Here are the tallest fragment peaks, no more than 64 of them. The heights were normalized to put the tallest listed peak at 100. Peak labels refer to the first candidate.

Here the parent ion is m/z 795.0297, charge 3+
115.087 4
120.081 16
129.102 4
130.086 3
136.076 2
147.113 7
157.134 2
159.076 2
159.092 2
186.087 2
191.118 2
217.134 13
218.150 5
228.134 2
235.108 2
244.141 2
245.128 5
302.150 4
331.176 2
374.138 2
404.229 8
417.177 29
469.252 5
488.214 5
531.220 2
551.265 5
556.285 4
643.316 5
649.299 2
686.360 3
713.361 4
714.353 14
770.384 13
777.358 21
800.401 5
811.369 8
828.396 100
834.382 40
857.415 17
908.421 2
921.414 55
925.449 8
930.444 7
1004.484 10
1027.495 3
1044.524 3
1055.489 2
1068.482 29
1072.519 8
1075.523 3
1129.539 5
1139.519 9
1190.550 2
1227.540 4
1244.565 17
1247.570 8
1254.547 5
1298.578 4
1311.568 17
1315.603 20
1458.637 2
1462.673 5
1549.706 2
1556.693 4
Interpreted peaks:
y1 +K	147.113
y2 +A	218.150
y3 +W	404.229
y4 +M[+15.9949]	551.265
y6 +PE	777.358
y7 +G	834.382
y8 +S	921.414
y9 +F	1068.482
y10 +A	1139.519
y11 +D	1254.547
y12 +G	1311.568
y13 +F	1458.637
b2 +SR	244.141
b5 +GPA	469.252
b6 +S	556.285
b7 +S	643.316
b8 +A	714.353
b9 +N	828.396
b10 +P	925.449
b11 +F	1072.519
b12 +G	1129.539
b13 +D	1244.565
b14 +A	1315.603
b15 +F	1462.673
b16 +S	1549.706
y1-H2O	129.102
y1-NH3	130.086
y6-CH4SO	713.361
y7-CH4SO	770.384
y8-CH4SO	857.415
y9-CH4SO	1004.484
y10-CH4SO	1075.523
y11-CH4SO	1190.550
y12-CH4SO	1247.570
b9-NH3	811.369
b10-NH3	908.421
b11-NH3	1055.489
b13-NH3	1227.540
b14-NH3	1298.578
b14-H2O^2	649.299
a8	686.360
a9	800.401
a11	1044.524
int AS	159.076
int AN	186.087
int PF-CO	217.134
int FS	235.108
int PF	245.128
int PFG	302.150
int PEM[+15.9949]	374.138
int PFGD	417.177
int PFGDA	488.214
F immonium	120.081
W immonium	159.092
Proposed peptides:
* SRGPASSANPFGDAFSGPEM[+15.9949]WAK, 0.99
Modified residues: oxidation on M20 | Formula: C104H151N29O34S | Theoretical neutral mass: 2382.0699 Da | Error: -1.1 ppm | Explained intensity: 95% | Bond coverage: 18 of 22 | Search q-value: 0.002 | Stretches of unproven order: S1-R2, G3-A5, P18-E19

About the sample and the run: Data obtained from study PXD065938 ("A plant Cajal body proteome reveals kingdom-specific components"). The material is from Nicotiana benthamiana. Conditions of this sample: material: leaf; extract: streptavidin-enriched biotinylated proteins; treatment: biotin labelling; method: Q Exactive HF, top7; pooled peak list. The enzyme used for digestion was trypsin. These are deconvoluted peaks, so an ion of higher charge, the precursor included, can appear at its 1+ m/z.